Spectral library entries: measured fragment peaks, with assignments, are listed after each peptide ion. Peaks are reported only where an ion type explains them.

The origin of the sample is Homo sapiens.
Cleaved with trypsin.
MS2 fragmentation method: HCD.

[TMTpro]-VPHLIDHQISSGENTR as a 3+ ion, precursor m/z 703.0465
110.071 100 imm. H
112.087 10 imm. R-NH3
175.119 45 y1
207.124 10 internal PH-CO
225.098 8 internal DH-CO
235.119 42 internal PH
253.094 11 internal DH
266.125 9 internal HQ
305.216 28 tag ion
319.702 74 b3(2+)
348.203 9 internal PHL
376.290 14 a1
390.210 17 y3
404.285 87 b1
490.300 25 b6(2+)
494.236 7 internal IDHQ
501.338 19 b2
576.317 9 internal PHLID
622.859 8 b8(2+)
638.396 24 b3
663.305 11 y6
750.337 55 y7
751.478 10 b4
863.422 55 y8
979.594 8 b6
991.481 39 y9
1128.533 32 y10
1243.567 17 y11
1244.571 17 y11 iso1
Confidence: very high

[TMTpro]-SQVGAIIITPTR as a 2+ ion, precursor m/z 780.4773
112.087 24 imm. R-NH3
175.119 100 y1
305.215 93 tag ion
356.191 61 y3-NH3
373.219 40 y3
392.248 82 b1
474.266 40 y4
520.305 55 b2
587.350 21 y5
619.375 42 b3
676.392 38 b4
700.435 31 y6
747.432 87 b5
860.516 97 b6
941.573 88 y9
973.602 49 b7
1040.646 56 y10
1086.685 22 b8
1168.702 35 y11
Confidence: very high

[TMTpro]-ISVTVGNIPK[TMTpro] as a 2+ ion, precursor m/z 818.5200
305.216 19 tag ion
390.305 17 a1
418.300 33 b1
451.321 11 y1
487.321 3 b2-H2O
505.332 19 b2
548.374 100 y2
576.406 7 a3
586.390 6 b3-H2O
604.400 18 b3
687.437 6 b4-H2O
705.449 21 b4
775.507 3 y4
776.518 3 a5
786.506 8 b5-H2O
804.518 13 b5
832.522 15 y5
861.538 12 b6
931.593 6 y6
947.584 9 a7
975.580 41 b7
1032.638 7 y7
1060.669 5 a8
1088.664 22 b8
1218.738 4 y9
Confidence: very high